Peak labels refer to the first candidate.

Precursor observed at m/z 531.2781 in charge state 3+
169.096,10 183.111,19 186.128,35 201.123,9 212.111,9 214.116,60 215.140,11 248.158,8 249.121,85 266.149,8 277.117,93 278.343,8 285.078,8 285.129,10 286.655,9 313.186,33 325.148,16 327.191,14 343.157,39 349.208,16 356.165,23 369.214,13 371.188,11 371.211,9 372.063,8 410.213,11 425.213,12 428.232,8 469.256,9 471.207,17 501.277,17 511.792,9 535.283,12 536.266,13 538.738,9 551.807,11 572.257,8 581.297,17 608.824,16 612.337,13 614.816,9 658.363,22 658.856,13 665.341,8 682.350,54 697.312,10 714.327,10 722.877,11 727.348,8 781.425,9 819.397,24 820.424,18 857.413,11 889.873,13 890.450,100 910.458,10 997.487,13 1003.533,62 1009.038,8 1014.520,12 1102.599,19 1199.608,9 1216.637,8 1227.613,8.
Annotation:
m/z 214.116: int. VN
m/z 248.158: y2
m/z 249.121: a2
m/z 277.117: b2
m/z 313.186: int. VNV
m/z 325.148: int. EVN-H2O
m/z 343.157: int. EVN
m/z 349.208: y3
m/z 410.213: y6++
m/z 469.256: int. LAHF
m/z 535.283: y4
m/z 551.807: y9++
m/z 572.257: b5-NH3
m/z 608.824: y10++
m/z 658.363: y11++
m/z 682.350: y5
m/z 722.877: y12++
m/z 819.397: y6
m/z 890.450: y7
m/z 910.458: b8
m/z 1003.533: y8
m/z 1102.599: y9
m/z 1199.608: y10-NH3
m/z 1216.637: y10
Possible sequences: {"FEVNVLAHFWTTK": "99%"}
Mods: none
Calculated monoisotopic mass: 1590.8195 Da
Mass error: -4.4 ppm
Share of listed intensity explained: 61%
Backbone bonds with an ion: 11 of 12
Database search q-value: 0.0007
Measured neutral mass: 1590.812 Da
Stretches of unproven order: T12-K13

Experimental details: The sample was taken from Rattus norvegicus. Conditions of this sample: strain: Sprague-Dawley; material: liver tissue. Protease: trypsin. Instrument | impact II.